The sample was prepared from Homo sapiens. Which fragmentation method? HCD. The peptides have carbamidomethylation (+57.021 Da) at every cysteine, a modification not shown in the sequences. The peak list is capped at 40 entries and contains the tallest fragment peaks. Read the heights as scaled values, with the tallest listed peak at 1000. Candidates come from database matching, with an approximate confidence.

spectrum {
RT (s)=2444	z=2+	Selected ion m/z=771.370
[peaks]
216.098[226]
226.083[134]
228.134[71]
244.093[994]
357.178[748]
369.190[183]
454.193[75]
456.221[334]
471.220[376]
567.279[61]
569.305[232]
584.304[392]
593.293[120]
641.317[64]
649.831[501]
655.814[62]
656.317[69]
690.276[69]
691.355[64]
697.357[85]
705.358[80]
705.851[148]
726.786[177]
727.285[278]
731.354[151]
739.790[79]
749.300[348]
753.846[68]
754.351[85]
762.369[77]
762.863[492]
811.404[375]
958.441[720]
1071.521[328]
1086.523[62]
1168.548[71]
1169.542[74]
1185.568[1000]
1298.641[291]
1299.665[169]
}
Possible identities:
#1 NEINIM[Oxidation]NQLSHVN | 0.99
Modified residues: oxidation on M6
Formula: C63H104N20O23S
Calculated mass: 1540.7304 Da
Bond coverage: 11 of 12
From protein: Myosin light chain kinase 3 (MYLK3, Q32MK0)
Protein's organism: Homo sapiens
Peak annotations:
| m/z | ion |
|---|---|
| 369.19 | y3 |
| 456.22 | y4 |
| 569.31 | y5 |
| 697.36 | y6 |
| 811.40 | y7 |
| 958.44 | y8 |
| 1071.52 | y9 |
| 1185.57 | y10 |
| 593.29 | y10^2 |
| 1298.64 | y11 |
| 649.83 | y11^2 |
| 244.09 | b2 |
| 357.18 | b3 |
| 471.22 | b4 |
| 584.30 | b5 |
| 1086.52 | b9 |
| 655.81 | b11^2 |
| 705.36 | b12^2 |
| 1168.55 | y10-NH3 |
| 641.32 | y11-NH3^2 |
| 226.08 | b2-H2O |
| 454.19 | b4-NH3 |
| 567.28 | b5-NH3 |
| 216.10 | a2 |
| 762.37 | prec-H2O^2 |
| 762.86 | prec-NH3^2 |
| 228.13 | int IN |
| 656.32 | b11^2 iso1 |
| 1169.54 | y10-NH3 iso1 |